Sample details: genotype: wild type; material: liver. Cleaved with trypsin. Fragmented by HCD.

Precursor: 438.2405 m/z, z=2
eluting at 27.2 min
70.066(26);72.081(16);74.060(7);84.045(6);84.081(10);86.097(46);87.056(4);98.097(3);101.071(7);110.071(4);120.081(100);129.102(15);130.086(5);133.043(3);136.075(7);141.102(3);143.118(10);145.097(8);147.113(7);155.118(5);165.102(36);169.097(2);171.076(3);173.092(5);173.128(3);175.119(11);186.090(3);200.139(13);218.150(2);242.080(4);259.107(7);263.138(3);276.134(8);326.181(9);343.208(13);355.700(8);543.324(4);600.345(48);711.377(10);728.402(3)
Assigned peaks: 175.119 -> y1 +R, 343.208 -> y3 +PA, 543.324 -> y5 +SL, 600.345 -> y6 +G, 728.402 -> y7 +Q, 276.134 -> b2 +FQ, 326.181 -> y3-17, 711.377 -> y7-17, 355.700 -> y7-18(2+), 259.107 -> b2-17, 141.102 -> internal PA-28, 169.097 -> internal PA, 70.066 -> immonium P, 84.045 -> immonium Q-17, 86.097 -> immonium L/I, 101.071 -> immonium Q, 120.081 -> immonium F
Suggested sequence: FQGSLPAR (confidence 99%)
Mods: none; Chemical formula: C39H62N12O11; Matched intensity: 64%; Bond coverage: 5 of 7; Precursor neutral mass: 874.466 Da; Specificity: one end was not made by the enzyme; Order not shown by the fragments: S4-L5, P6-A7